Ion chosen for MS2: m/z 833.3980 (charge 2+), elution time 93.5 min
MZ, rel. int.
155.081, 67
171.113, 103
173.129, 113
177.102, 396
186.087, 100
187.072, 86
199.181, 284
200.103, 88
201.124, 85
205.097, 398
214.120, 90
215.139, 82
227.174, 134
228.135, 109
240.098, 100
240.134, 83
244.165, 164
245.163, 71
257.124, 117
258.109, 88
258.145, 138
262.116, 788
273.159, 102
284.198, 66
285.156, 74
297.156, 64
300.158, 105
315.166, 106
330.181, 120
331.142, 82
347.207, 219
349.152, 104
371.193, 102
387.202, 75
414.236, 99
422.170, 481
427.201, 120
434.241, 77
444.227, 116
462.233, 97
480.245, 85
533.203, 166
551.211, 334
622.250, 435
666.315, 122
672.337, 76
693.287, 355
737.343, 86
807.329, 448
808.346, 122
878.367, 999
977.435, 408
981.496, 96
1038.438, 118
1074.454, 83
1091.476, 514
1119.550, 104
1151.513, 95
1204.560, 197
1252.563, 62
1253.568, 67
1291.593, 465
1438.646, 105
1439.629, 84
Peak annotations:
878.367 → y_8
262.116 → b_3
1091.476 → y_10
422.170 → y_3
1291.593 → y_12
807.329 → y_7
622.250 → y_5
977.435 → y_9
205.097 → b_2
177.102 → a_2
693.287 → y_6
551.211 → y_4
1204.560 → y_11
533.203 → y_4-H2O
258.145 → int(GLS)
257.124 → int(ANA)
444.227 → b_5-H2O
173.129 → int(LS-CO)
228.135 → int(LN)
315.166 → int(SLN)
171.113 → int(GL)
186.087 → int(AN)
414.236 → int(SLNV)
462.233 → b_5
214.120 → int(NV)
201.124 → int(LS)
240.134 → int(GLS-H2O)
1074.454 → y_10-NH3
434.241 → a_5
672.337 → b_7-NH3
285.156 → int(NVA)
297.156 → int(SLN-H2O)
Call: GFGLSLNVANAAEC[Carbamidomethyl]DK (99%)
Modified residues: carbamidomethylation on C14; Molecular formula: C70H112N20O25S; Monoisotopic mass: 1664.7828 Da; Backbone bonds with an ion: 12 of 15; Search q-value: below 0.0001; Protein match: PhnB-like domain-containing protein (Rmet_5925, Q1LAP2); Stretches of unproven order: G1-F2, C14-K16

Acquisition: The sample was sourced from Cupriavidus metallidurans CH34. Recorded for this sample: medium: Tris-buffered mineral salt medium with sodium gluconate. The digesting enzyme was trypsin. Tandem mass spectra were obtained on Orbitrap Exploris 480 by means of HCD fragmentation.